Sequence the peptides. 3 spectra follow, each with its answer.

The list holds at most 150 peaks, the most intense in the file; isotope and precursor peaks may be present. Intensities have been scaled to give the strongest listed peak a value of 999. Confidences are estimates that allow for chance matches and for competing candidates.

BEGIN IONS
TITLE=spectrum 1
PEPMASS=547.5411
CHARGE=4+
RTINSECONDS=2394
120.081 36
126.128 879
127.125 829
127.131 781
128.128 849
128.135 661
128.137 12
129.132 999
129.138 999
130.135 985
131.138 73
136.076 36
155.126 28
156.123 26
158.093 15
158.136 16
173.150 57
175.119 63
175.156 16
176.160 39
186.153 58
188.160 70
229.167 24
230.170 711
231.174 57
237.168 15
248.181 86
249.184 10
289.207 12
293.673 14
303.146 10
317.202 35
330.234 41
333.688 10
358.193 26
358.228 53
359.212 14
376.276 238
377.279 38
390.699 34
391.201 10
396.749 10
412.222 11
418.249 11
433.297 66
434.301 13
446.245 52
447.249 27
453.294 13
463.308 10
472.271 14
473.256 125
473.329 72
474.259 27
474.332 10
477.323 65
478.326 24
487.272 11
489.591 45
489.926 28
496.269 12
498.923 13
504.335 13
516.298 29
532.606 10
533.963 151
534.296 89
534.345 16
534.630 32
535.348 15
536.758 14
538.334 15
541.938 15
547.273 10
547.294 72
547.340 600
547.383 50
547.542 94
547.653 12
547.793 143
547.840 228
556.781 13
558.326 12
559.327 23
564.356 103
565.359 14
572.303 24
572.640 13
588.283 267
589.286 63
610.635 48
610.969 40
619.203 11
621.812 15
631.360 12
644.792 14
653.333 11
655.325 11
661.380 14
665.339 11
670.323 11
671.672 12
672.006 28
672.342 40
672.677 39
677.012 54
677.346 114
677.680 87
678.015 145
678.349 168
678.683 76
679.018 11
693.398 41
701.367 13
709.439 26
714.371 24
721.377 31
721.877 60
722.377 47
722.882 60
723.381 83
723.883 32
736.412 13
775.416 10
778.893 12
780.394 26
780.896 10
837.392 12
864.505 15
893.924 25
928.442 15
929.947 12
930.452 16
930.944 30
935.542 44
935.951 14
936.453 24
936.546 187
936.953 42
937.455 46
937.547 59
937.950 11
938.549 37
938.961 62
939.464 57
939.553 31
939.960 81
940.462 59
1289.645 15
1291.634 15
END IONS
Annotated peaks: {"376.276": "y1", "477.323": "y2", "564.356": "y3", "693.398": "y4", "536.758": "y8++", "496.269": "y10+++", "533.963": "y11+++", "572.303": "y12+++", "358.228": "b1", "473.256": "b2", "588.283": "b3", "701.367": "b4", "558.326": "b6++", "330.234": "a1", "547.542": "parent++++", "230.170": "tag ion", "126.128": "tag reporter", "127.125": "tag reporter", "127.131": "tag reporter", "128.128": "tag reporter", "128.135": "tag reporter", "128.137": "tag reporter", "129.132": "tag reporter", "129.138": "tag reporter", "130.135": "tag reporter", "131.138": "tag reporter", "231.174": "tag ion iso1", "377.279": "y1 iso1", "474.259": "b2 iso1", "478.326": "y2 iso1", "534.296": "y11+++ iso1", "534.630": "y11+++ iso2", "547.793": "parent++++ iso1", "565.359": "y3 iso1", "572.640": "y12+++ iso1", "589.286": "b3 iso1"}
First choice: (+229.16)-QDDLGK(+229.16)GGNEESTK(+229.16), carrying a sodium ion in place of a proton (+21.982 Da) at an undetermined site
Match probability: 90%

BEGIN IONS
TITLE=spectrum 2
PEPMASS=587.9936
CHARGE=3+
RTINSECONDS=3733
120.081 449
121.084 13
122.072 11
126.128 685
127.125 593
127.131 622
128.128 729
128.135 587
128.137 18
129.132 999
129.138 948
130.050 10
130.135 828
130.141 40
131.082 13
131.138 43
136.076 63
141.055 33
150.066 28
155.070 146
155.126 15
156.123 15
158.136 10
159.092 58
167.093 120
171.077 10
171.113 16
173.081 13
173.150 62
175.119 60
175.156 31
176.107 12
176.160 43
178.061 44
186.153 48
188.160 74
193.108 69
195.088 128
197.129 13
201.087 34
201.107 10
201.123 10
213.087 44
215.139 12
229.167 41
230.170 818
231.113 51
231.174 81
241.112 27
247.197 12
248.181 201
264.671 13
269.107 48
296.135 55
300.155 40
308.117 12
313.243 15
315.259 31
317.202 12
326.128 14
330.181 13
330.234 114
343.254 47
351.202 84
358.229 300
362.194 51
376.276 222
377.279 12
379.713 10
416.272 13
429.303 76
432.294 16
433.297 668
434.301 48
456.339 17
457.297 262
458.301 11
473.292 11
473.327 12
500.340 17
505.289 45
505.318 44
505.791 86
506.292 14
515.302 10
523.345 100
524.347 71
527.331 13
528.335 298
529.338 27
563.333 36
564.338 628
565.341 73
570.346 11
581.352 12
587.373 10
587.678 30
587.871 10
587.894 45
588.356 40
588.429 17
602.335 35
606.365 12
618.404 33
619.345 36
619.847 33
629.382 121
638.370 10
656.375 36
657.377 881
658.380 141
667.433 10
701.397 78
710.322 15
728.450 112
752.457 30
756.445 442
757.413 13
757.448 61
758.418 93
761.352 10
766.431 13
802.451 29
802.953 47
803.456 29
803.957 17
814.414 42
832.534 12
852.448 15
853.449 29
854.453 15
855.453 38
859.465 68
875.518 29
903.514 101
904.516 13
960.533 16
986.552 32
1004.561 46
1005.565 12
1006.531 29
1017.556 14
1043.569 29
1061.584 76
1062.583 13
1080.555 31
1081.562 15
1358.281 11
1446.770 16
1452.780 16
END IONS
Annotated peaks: {"376.276": "y1", "433.297": "y2", "564.338": "y3", "701.397": "y4", "351.202": "y4++", "758.418": "y5", "379.713": "y5++", "859.465": "y6", "1006.531": "y7", "358.229": "b1", "457.297": "b2", "528.335": "b3", "657.377": "b4", "756.445": "b5", "903.514": "b6", "1004.561": "b7", "1061.584": "b8", "416.272": "y2-NH3", "986.552": "b7-H2O", "1043.569": "b8-H2O", "330.234": "a1", "429.303": "a2", "500.340": "a3", "629.382": "a4", "728.450": "a5", "875.518": "a6", "167.093": "int(GH-CO)", "171.113": "int(VA)", "195.088": "int(GH)", "201.087": "int(AE)", "241.112": "int(HM-CO)", "269.107": "int(HM)", "296.135": "int(TGH)", "300.155": "int(VAE)", "326.128": "int(GHM)", "120.081": "Imm-F", "230.170": "tag ion", "126.128": "tag reporter", "127.125": "tag reporter", "127.131": "tag reporter", "128.128": "tag reporter", "128.135": "tag reporter", "128.137": "tag reporter", "129.132": "tag reporter", "129.138": "tag reporter", "130.135": "tag reporter", "130.141": "tag reporter", "131.138": "tag reporter", "121.084": "Imm-F iso1", "231.174": "tag ion iso1", "377.279": "y1 iso1", "434.301": "y2 iso1", "458.301": "b2 iso1", "529.338": "b3 iso1", "565.341": "y3 iso1", "658.380": "b4 iso1", "757.448": "b5 iso1", "904.516": "b6 iso1", "1005.565": "b7 iso1", "1062.583": "b8 iso1"}
First choice: (+229.16)-QVAEVFTGHMGK(+229.16)
Match probability: 99%

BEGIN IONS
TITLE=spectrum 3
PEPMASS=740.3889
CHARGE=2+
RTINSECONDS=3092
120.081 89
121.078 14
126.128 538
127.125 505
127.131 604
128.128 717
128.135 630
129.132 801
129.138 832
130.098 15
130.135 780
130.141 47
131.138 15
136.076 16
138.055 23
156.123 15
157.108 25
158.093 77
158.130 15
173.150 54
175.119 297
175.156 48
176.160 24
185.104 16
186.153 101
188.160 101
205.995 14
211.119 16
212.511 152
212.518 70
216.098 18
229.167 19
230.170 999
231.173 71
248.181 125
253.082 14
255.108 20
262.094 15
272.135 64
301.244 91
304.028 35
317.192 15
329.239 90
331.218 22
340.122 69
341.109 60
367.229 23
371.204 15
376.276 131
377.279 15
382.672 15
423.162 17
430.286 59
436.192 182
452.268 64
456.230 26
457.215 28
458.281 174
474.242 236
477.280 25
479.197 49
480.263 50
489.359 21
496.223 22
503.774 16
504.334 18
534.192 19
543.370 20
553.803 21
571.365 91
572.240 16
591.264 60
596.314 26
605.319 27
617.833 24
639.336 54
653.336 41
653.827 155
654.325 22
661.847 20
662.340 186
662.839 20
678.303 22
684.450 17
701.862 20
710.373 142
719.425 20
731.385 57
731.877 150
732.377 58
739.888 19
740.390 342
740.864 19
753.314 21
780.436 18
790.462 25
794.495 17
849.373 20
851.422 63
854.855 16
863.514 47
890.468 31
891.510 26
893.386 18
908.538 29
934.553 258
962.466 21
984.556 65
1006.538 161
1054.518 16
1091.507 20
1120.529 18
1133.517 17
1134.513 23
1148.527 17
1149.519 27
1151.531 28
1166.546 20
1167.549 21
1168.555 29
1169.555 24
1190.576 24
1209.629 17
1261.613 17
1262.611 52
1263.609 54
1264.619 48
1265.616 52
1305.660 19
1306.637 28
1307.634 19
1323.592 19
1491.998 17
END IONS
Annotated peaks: {"175.119": "y1", "474.242": "y4", "1151.531": "y10", "329.239": "b1", "458.281": "b2", "571.365": "b3", "684.450": "b4", "1006.538": "b7", "1305.660": "b10", "157.108": "y1-H2O", "158.093": "y1-NH3", "272.135": "y2-NH3", "456.230": "y4-H2O", "457.215": "y4-NH3", "1134.513": "y10-NH3", "301.244": "a1", "430.286": "a2", "543.370": "a3", "731.385": "parent-H2O++", "731.877": "parent-NH3++", "740.390": "parent++", "230.170": "tag ion", "126.128": "tag reporter", "127.125": "tag reporter", "127.131": "tag reporter", "128.128": "tag reporter", "128.135": "tag reporter", "129.132": "tag reporter", "129.138": "tag reporter", "130.135": "tag reporter", "130.141": "tag reporter", "131.138": "tag reporter", "231.173": "tag ion iso1", "732.377": "parent-NH3++ iso1"}
First choice: (+229.16)-VEIIANDQGNR and a sodium ion in place of a proton (+21.982 Da), position not fixed by the fragments
Match probability: 90%

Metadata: The biological source of the sample is Mus musculus. The sample: material: liver. Proteolytic enzyme: trypsin. Run on Q Exactive HF.